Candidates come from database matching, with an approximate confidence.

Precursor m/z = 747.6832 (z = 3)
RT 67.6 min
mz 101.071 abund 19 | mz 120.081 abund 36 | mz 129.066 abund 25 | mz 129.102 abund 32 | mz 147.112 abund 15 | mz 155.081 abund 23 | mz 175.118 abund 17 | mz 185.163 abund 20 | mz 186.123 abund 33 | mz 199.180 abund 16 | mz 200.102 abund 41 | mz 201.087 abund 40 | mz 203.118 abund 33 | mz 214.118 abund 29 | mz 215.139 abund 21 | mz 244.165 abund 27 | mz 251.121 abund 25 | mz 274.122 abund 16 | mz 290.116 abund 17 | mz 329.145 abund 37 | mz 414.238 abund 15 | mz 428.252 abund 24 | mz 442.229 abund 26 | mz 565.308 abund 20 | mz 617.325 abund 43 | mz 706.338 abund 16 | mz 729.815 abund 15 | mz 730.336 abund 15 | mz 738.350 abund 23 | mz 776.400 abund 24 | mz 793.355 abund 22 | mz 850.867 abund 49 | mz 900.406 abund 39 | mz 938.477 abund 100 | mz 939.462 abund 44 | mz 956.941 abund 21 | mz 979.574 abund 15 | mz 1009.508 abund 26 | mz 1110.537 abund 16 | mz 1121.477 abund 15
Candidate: GAAELVDSDASDTAPFEHPSPK
Match confidence: almost certain, 99%
PTMs: none; Molecular formula: C96H145N25O37; Monoisotopic mass: 2240.0233 Da; Intensity explained: 55%; Observed mass: 2240.028 Da
Peaks accounted for:
y8	938.477
y16^2	850.867
b3	200.102
internal AE	201.087
y17^2	900.406
b4	329.145
immonium F	120.081
y1-H2O	129.102
y2	244.165
y9	1009.508
b5	442.229
b2	129.066
y4	428.252
y15^2	793.355
y18^2	956.941
y5	565.308
a2	101.071
y1	147.112

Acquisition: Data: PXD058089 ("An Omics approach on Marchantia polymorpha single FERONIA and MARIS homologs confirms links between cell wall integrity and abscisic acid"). Organism of origin: Marchantia polymorpha. Sample conditions: run type: fraction series; material: thallus with rhizoids; pooled conditions: Tak-1, Tak-2, Mpfer-1, Mpmri-1; extract: strong cation exchange fractionation; fraction: SCX fraction 6. Proteolysis: trypsin. The instrument in this experiment was Q Exactive Plus; ions were fragmented by HCD.